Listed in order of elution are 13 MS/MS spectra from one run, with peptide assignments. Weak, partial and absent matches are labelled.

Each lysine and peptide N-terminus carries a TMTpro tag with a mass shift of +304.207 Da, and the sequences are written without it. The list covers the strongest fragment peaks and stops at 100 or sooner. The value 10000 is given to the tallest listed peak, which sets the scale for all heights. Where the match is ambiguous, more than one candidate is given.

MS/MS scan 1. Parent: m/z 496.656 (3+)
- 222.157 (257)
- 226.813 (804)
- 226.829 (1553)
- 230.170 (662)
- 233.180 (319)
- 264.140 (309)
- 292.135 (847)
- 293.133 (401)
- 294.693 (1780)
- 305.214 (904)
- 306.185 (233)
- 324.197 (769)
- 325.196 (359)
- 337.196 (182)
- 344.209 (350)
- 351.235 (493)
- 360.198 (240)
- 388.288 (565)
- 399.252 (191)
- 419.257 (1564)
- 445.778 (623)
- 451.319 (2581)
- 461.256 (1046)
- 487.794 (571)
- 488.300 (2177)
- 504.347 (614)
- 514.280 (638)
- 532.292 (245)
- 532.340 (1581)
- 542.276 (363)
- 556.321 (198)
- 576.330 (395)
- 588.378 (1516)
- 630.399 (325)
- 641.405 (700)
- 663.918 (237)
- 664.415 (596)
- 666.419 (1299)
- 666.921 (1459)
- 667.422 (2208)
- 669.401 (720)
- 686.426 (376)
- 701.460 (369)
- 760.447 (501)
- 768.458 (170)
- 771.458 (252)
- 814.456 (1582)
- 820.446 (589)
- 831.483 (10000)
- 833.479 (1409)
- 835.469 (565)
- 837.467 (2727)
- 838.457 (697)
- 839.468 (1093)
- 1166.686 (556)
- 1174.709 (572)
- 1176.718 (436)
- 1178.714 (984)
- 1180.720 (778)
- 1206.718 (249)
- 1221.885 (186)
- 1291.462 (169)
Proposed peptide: LQLQLHK (fair)
Fragment assignments:
  451.319 y1
  588.378 y2
  294.693 y2^2
  701.460 y3
  351.235 y3^2
  305.214 cleaved tag

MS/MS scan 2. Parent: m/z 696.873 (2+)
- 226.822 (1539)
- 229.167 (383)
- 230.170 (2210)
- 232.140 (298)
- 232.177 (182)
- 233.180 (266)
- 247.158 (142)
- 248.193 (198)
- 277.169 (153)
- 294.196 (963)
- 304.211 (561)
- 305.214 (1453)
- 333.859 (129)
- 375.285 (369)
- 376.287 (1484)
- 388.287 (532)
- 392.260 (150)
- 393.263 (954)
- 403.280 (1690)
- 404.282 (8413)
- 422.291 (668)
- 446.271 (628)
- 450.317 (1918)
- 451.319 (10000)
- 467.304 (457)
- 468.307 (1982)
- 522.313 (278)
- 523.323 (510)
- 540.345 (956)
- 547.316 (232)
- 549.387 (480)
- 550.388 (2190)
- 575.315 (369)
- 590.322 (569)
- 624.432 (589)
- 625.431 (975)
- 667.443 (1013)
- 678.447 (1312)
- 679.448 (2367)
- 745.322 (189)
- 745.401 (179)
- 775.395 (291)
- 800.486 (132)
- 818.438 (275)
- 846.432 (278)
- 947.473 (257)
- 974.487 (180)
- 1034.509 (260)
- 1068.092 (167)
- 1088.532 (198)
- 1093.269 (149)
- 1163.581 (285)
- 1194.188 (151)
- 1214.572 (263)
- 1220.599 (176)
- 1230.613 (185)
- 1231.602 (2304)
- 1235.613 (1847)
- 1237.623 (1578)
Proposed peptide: NQAAEESLAR (good)
Backbone bonds with an ion: 6 of 9
Fragment assignments:
  446.271 y4
  575.315 y5
  775.395 y7
  846.432 y8
  974.487 y9
  547.316 b2
  818.438 b5
  947.473 b6
  1034.509 b7
  305.214 cleaved tag

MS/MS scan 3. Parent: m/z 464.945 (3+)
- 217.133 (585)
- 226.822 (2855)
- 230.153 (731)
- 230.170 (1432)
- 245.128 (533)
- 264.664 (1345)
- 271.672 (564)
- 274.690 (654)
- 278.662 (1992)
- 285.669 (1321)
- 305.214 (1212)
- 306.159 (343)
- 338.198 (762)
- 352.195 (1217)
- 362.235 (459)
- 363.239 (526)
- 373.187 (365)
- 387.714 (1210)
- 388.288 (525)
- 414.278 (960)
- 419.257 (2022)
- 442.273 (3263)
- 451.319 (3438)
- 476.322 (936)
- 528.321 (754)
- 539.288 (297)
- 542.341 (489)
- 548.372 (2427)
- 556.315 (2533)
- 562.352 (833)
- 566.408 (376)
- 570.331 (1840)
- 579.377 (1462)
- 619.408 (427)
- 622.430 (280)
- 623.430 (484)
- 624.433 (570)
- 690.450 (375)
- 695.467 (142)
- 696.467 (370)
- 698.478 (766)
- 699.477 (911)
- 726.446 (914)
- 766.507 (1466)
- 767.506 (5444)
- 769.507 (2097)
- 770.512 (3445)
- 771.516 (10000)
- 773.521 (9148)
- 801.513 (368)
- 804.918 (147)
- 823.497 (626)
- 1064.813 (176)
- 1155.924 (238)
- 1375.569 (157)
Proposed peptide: NHFAAPK (firm)
Backbone bonds with an ion: 6 of 6
Fragment assignments:
  451.319 y1
  548.372 y2
  274.690 y2^2
  619.408 y3
  690.450 y4
  419.257 b1
  556.315 b2
  278.662 b2^2
  352.195 b3^2
  387.714 b4^2
  539.288 b2-NH3
  528.321 a2
  305.214 cleaved tag

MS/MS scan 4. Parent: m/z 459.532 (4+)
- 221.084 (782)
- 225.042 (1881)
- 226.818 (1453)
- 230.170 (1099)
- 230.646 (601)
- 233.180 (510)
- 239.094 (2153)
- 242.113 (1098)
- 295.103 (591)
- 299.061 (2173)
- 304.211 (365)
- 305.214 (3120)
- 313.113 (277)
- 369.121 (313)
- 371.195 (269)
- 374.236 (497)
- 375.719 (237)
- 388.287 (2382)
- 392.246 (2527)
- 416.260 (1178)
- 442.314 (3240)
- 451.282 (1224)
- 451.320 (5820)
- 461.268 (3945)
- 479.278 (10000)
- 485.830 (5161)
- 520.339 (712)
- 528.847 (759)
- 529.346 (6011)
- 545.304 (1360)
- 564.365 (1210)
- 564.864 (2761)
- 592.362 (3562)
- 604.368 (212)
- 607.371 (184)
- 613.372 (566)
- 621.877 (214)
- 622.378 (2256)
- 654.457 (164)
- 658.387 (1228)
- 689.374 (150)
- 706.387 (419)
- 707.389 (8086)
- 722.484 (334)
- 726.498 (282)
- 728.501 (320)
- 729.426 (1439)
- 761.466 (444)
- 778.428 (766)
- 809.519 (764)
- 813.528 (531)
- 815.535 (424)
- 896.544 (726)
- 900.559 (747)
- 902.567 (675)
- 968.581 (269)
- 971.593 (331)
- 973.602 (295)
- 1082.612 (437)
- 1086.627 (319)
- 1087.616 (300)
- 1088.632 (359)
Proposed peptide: SSLDASSKK (firm)
Backbone bonds with an ion: 8 of 8
Fragment assignments:
  451.320 y1
  442.314 y2^2
  485.830 y3^2
  529.346 y4^2
  564.864 y5^2
  622.378 y6^2
  392.246 b1
  479.278 b2
  592.362 b3
  707.389 b4
  778.428 b5
  520.339 y4-H2O^2
  613.372 y6-H2O^2
  461.268 b2-H2O
  689.374 b4-H2O
  451.282 a2
  564.365 a3
  607.371 internal SSK
  305.214 cleaved tag

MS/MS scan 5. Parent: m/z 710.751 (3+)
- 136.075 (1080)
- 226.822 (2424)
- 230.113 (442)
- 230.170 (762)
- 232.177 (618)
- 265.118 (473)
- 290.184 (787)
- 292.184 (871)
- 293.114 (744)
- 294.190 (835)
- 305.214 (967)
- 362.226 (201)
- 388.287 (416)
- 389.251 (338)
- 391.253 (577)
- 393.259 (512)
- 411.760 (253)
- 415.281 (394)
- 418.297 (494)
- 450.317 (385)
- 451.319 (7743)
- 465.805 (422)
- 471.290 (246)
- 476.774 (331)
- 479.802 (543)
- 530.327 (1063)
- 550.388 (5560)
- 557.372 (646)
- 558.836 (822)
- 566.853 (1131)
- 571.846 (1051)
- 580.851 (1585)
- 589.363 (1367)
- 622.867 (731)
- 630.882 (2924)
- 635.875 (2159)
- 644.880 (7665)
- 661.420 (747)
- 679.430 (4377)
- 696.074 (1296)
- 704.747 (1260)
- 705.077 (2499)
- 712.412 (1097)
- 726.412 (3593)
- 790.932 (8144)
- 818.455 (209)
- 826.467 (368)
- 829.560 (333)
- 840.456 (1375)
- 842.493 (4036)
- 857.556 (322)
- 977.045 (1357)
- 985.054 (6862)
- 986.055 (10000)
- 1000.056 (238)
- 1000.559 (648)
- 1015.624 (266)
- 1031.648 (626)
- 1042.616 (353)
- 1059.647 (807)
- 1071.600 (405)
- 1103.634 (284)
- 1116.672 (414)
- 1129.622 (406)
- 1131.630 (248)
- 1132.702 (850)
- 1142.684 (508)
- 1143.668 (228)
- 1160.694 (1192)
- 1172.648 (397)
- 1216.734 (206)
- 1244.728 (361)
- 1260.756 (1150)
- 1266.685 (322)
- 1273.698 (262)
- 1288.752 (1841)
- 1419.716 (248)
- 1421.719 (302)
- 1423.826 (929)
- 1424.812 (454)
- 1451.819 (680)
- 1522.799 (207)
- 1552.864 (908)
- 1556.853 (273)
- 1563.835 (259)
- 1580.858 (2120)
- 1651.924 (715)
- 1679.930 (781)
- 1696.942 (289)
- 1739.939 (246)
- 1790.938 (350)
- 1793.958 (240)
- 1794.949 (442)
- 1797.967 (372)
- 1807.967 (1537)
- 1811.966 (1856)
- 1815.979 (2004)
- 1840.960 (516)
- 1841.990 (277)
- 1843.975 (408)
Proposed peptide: LRPSVTTTQYEVK (firm)
Backbone bonds with an ion: 10 of 12
Fragment assignments:
  451.319 y1
  550.388 y2
  679.430 y3
  842.493 y4
  1071.600 y6
  1172.648 y7
  1273.698 y8
  1556.853 y11
  418.297 b1
  857.556 b5
  479.802 b6^2
  1059.647 b7
  530.327 b7^2
  1160.694 b8
  580.851 b8^2
  1288.752 b9
  644.880 b9^2
  1451.819 b10
  726.412 b10^2
  1580.858 b11
  790.932 b11^2
  1679.930 b12
  661.420 y3-H2O
  476.774 y5-H2O^2
  557.372 b2-NH3
  471.290 b6-NH3^2
  1042.616 b7-NH3
  1142.684 b8-H2O
  1143.668 b8-NH3
  571.846 b8-H2O^2
  635.875 b9-H2O^2
  1563.835 b11-NH3
  829.560 a5
  1031.648 a7
  1132.702 a8
  1260.756 a9
  1423.826 a10
  1552.864 a11
  1651.924 a12
  704.747 precursor-H2O^3
  705.077 precursor-NH3^3
  230.113 internal TQ
  265.118 internal YE-CO
  293.114 internal YE
  136.075 Y immonium
  305.214 cleaved tag

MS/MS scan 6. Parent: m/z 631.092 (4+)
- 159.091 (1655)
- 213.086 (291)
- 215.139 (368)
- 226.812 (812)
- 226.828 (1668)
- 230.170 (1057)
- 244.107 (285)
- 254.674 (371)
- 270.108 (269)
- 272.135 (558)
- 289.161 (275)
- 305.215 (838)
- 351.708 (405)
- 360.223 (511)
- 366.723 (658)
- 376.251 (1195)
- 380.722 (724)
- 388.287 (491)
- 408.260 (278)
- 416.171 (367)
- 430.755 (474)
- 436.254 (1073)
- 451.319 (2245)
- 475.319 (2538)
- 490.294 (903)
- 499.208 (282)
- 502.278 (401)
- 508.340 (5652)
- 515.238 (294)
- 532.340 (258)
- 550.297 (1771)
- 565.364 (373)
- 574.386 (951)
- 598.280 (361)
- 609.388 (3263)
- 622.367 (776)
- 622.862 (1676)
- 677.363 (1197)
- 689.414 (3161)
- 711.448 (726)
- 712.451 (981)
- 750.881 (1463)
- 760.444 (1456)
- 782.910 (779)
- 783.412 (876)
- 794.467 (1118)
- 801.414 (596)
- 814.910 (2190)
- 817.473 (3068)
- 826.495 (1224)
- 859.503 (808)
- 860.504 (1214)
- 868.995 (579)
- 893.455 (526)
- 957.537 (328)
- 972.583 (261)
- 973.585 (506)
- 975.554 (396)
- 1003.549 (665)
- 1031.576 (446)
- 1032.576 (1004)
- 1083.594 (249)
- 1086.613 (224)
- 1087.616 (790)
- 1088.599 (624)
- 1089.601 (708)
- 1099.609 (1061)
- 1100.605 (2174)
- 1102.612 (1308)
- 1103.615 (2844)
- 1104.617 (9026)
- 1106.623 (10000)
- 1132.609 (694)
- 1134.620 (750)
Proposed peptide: AVVDAGWVGHGM(ox)QVGQTGK (firm)
Backbone bonds with an ion: 15 of 18
Fragment assignments:
  451.319 y1
  508.340 y2
  254.674 y2^2
  609.388 y3
  794.467 y5
  376.251 b1
  475.319 b2
  574.386 b3
  689.414 b4
  760.444 b5
  817.473 b6
  1003.549 b7
  1102.612 b8
  677.363 b11^2
  750.881 b12^2
  814.910 b13^2
  360.223 y4-H2O^2
  975.554 a7
  159.091 W immonium
  305.215 cleaved tag

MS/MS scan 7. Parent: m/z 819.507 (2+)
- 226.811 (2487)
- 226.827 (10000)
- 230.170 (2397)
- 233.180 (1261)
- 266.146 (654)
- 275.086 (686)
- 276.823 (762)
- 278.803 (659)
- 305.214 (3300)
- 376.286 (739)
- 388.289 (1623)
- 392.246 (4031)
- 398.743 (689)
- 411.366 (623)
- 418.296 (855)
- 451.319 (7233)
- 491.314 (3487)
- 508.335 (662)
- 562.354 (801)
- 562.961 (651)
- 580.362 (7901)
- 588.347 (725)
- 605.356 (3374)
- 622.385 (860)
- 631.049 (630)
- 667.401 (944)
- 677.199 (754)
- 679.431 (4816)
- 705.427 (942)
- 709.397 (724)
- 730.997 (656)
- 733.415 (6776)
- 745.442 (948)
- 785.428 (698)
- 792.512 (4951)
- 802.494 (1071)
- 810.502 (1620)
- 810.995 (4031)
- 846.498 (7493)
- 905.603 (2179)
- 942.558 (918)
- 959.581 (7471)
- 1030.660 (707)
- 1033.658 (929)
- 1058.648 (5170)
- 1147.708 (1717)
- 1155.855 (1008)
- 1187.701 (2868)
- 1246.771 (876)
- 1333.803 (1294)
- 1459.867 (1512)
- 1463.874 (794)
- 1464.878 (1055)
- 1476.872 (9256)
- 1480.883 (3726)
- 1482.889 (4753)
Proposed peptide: SVNQLLVEK (firm)
Backbone bonds with an ion: 8 of 8
Fragment assignments:
  451.319 y1
  580.362 y2
  679.431 y3
  792.512 y4
  905.603 y5
  1033.658 y6
  1147.708 y7
  1246.771 y8
  392.246 b1
  491.314 b2
  605.356 b3
  733.415 b4
  846.498 b5
  959.581 b6
  1058.648 b7
  1187.701 b8
  562.354 y2-H2O
  942.558 b6-NH3
  1030.660 a7
  810.502 precursor-H2O^2
  810.995 precursor-NH3^2
  305.214 cleaved tag

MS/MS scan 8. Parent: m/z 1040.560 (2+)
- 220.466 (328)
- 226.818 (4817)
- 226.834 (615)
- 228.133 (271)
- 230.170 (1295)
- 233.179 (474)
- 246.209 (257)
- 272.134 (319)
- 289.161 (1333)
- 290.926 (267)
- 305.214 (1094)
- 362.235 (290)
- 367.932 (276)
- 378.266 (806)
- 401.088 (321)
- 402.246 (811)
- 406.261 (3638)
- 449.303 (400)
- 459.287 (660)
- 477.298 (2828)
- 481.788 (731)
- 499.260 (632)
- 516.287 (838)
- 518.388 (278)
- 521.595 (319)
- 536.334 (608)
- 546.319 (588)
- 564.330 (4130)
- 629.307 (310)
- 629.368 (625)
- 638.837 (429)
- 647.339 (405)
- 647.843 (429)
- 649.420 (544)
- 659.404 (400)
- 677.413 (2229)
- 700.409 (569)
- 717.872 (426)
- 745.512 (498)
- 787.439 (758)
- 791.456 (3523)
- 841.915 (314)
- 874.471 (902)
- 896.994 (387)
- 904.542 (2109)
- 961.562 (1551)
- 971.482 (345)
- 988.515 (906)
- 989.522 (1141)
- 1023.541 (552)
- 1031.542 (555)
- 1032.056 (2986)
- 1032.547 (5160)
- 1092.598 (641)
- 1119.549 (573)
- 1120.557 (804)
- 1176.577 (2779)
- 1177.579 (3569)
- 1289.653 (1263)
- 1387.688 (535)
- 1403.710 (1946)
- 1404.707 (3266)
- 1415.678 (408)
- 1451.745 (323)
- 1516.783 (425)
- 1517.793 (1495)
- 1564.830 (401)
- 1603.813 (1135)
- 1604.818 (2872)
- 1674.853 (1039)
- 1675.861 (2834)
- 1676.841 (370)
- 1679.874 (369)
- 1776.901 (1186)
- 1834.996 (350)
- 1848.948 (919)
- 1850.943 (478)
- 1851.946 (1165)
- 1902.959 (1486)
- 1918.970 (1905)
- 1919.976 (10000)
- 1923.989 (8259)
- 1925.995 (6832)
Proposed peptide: TASINLGMNSSALNIGGR (firm)
Backbone bonds with an ion: 15 of 17
Fragment assignments:
  289.161 y3
  402.246 y4
  516.287 y5
  629.368 y6
  700.409 y7
  787.439 y8
  874.471 y9
  988.515 y10
  1119.549 y11
  1176.577 y12
  1289.653 y13
  1403.710 y14
  1516.783 y15
  1603.813 y16
  1674.853 y17
  406.261 b1
  477.298 b2
  564.330 b3
  677.413 b4
  791.456 b5
  904.542 b6
  961.562 b7
  1092.598 b8
  1451.745 b12
  1564.830 b13
  272.134 y3-NH3
  499.260 y5-NH3
  971.482 y10-NH3
  459.287 b2-H2O
  546.319 b3-H2O
  659.404 b4-H2O
  378.266 a1
  449.303 a2
  536.334 a3
  649.420 a4
  1031.542 precursor-H2O^2
  228.133 internal IGG
  305.214 cleaved tag
  1177.579 y12+i
  1404.707 y14+i

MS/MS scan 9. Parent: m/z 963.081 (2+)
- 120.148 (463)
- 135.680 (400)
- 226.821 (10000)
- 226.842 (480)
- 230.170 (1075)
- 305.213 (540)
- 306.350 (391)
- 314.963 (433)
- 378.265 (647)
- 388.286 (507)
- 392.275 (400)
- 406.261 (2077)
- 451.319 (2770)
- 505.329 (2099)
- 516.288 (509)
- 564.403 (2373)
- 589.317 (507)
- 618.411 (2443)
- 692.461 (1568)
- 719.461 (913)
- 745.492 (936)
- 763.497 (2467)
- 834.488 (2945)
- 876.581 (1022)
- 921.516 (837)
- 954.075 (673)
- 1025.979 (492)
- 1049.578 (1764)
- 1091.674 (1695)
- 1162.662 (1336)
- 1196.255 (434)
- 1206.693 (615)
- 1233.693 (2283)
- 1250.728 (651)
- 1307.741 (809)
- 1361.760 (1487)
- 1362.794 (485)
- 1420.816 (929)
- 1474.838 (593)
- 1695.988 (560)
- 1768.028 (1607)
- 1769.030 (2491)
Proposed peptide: TVLTDSQLAQLK (firm)
Backbone bonds with an ion: 11 of 11
Fragment assignments:
  451.319 y1
  564.403 y2
  692.461 y3
  763.497 y4
  876.581 y5
  1091.674 y7
  1206.693 y8
  1307.741 y9
  1420.816 y10
  406.261 b1
  505.329 b2
  618.411 b3
  719.461 b4
  834.488 b5
  921.516 b6
  1049.578 b7
  1162.662 b8
  1233.693 b9
  1361.760 b10
  1474.838 b11
  745.492 y4-H2O
  378.265 a1
  954.075 precursor-H2O^2
  305.213 cleaved tag

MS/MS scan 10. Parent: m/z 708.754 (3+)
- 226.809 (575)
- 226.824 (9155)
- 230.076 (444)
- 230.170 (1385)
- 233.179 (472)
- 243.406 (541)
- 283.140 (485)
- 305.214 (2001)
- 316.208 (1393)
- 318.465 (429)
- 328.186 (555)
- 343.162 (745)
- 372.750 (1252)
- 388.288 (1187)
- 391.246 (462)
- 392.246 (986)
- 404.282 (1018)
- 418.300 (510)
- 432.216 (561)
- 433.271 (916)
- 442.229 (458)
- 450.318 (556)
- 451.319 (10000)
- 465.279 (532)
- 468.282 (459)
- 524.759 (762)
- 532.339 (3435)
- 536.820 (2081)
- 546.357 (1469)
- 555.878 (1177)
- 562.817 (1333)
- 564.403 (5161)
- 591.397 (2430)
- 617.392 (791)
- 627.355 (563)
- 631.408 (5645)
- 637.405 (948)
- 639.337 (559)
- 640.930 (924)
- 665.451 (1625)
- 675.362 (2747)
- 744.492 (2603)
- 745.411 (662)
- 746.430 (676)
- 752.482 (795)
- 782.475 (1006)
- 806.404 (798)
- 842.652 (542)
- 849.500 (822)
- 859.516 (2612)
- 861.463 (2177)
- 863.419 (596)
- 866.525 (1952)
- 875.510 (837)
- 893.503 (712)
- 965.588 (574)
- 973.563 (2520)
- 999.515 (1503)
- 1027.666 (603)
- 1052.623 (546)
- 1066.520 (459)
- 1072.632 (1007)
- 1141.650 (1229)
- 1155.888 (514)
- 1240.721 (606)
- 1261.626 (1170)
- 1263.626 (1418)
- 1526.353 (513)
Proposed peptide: VQVLDNVSVNSTLK (firm)
Backbone bonds with an ion: 13 of 13
Fragment assignments:
  451.319 y1
  564.403 y2
  665.451 y3
  752.482 y4
  866.525 y5
  965.588 y6
  1052.623 y7
  404.282 b1
  532.339 b2
  631.408 b3
  744.492 b4
  859.516 b5
  973.563 b6
  1072.632 b7
  849.500 y5-NH3
  1141.650 b8-H2O
  1240.721 b9-H2O
  230.076 internal DN
  328.186 internal VLD
  343.162 internal LDN
  442.229 internal VLDN
  305.214 cleaved tag
Likely also present: SPADMGTTM(ox)QSMLK (3+, m/z 708.03): b4 675.362, y4 782.475, b5 806.404, b6 863.419

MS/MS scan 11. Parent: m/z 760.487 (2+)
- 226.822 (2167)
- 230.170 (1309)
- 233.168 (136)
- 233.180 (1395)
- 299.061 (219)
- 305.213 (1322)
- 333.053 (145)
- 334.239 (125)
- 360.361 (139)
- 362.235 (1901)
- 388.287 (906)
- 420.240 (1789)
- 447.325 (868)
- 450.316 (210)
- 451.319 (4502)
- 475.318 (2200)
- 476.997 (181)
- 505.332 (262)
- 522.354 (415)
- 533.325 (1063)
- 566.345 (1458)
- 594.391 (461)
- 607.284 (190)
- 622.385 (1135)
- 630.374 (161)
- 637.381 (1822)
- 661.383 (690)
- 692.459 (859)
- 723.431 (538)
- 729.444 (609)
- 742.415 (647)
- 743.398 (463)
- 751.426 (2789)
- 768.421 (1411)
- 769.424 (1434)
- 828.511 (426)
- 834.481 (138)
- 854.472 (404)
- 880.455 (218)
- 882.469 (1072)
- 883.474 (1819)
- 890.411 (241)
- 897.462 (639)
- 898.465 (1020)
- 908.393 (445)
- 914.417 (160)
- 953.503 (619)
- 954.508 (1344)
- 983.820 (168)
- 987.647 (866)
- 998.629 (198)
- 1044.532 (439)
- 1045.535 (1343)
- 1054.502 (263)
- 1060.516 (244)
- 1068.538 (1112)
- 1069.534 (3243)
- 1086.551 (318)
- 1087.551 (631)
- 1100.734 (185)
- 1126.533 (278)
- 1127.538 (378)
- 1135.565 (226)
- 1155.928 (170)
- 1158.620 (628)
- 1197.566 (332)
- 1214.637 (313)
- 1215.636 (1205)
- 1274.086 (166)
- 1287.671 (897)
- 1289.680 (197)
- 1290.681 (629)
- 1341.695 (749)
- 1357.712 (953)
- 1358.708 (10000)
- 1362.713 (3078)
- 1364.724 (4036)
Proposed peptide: DIPVVGLAK (good)
Backbone bonds with an ion: 7 of 8
Fragment assignments:
  451.319 y1
  522.354 y2
  692.459 y4
  987.647 y7
  1100.734 y8
  420.240 b1
  533.325 b2
  630.374 b3
  729.444 b4
  828.511 b5
  998.629 b7
  505.332 a2
  305.213 cleaved tag
Likely also present: GLFEMADK (2+, m/z 759.93): b2 475.318, y2 566.345, b3 622.385, y3 637.381, b4 751.426, y4 768.421, b5 882.469, y5 897.462, b6 953.503, y6 1044.532, b7 1068.538

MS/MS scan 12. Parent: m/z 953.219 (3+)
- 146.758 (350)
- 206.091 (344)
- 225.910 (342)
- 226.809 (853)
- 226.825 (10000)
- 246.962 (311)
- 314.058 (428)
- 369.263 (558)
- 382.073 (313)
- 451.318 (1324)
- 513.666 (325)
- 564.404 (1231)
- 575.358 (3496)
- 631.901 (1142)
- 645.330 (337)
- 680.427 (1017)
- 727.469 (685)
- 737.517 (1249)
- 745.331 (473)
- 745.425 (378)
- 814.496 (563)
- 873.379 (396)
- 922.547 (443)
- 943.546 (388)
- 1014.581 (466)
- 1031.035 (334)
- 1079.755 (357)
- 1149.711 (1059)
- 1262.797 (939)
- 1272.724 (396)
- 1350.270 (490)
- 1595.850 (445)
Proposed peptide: KPLSDIPLNQEAESYLK (firm)
Backbone bonds with an ion: 10 of 16
Fragment assignments:
  451.318 y1
  564.404 y2
  727.469 y3
  814.496 y4
  943.546 y5
  1014.581 y6
  1595.850 y11
  737.517 b1
  369.263 b1^2
  1149.711 b5
  575.358 b5^2
  1262.797 b6
  631.901 b6^2
  680.427 b7^2
  922.547 b11^2

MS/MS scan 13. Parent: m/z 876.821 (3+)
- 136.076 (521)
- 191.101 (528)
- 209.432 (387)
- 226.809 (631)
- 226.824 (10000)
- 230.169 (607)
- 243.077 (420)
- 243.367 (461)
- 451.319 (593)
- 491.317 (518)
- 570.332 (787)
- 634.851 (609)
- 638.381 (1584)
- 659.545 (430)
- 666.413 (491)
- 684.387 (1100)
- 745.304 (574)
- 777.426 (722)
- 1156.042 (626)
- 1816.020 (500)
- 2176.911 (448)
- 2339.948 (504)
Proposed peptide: TKEGDEVWVYFSQK (good)
Backbone bonds with an ion: 6 of 13
Fragment assignments:
  451.319 y1
  666.413 y3
  570.332 b5^2
  634.851 b6^2
  684.387 b7^2
  777.426 b8^2
  136.076 Y immonium

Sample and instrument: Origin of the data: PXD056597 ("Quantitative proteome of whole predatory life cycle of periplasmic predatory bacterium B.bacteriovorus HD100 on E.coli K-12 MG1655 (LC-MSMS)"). This one is from Bdellovibrio bacteriovorus HD100. The sample: strain: HD100 and K-12 MG1655; material: cell pellet; genotype: wild type; medium: Ca/HEPES buffer. Cleavage enzyme: trypsin. Measurements were performed with Orbitrap Fusion Lumos as the instrument.